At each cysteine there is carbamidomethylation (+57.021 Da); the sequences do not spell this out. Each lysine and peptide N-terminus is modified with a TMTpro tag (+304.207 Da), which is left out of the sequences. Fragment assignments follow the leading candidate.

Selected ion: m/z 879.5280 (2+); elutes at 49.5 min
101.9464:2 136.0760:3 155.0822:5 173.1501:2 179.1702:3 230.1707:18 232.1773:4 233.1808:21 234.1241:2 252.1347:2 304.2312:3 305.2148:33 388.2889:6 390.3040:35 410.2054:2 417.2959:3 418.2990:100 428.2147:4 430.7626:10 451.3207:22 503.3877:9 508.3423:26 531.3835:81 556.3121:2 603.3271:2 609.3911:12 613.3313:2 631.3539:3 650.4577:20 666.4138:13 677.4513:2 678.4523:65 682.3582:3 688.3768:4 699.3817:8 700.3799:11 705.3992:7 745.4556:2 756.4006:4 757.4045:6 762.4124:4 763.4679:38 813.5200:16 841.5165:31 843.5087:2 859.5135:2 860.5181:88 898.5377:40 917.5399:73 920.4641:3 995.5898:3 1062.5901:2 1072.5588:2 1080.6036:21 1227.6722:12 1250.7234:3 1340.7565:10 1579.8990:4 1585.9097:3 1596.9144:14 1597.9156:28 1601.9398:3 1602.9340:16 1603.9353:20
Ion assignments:
136.0760  Y immonium
155.0822  internal GP
252.1347  internal GPP
305.2148  tag ion
390.3040  a1
410.2054  internal PPGTG
418.2990  b1
430.7626  y6^2+
451.3207  y1
503.3877  a2
508.3423  y2
531.3835  b2
609.3911  y3
650.4577  a3
666.4138  y4
678.4523  b3
745.4556  y5-H2O
763.4679  y5
813.5200  a4
841.5165  b4
860.5181  y6
898.5377  b5
917.5399  y7
995.5898  b6
1062.5901  y8-H2O
1080.6036  y8
1227.6722  y9
1250.7234  b9
1340.7565  y10
Rank 1: LLFYGPPGTGK
Reliability: 99%
PTMs: only the fixed ones | Calculated mass: 1757.0373 Da | Intensity explained: 77% | Protein: Replication factor C subunit 4 (RFC4, P35249) | Species: Homo sapiens | Measured neutral mass: 1757.041 Da | Specificity: one end was not made by the enzyme | Residues whose order the peaks leave open: none

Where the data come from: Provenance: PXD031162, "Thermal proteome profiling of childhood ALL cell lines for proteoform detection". Derived from Homo sapiens. Sample conditions: material: cells; health: childhood B cell precursor acute lymphoblastic leukemia; extract: soluble protein after heat treatment; fraction: 56. The protease here was trypsin. Run on Q Exactive HF, fragmented with HCD.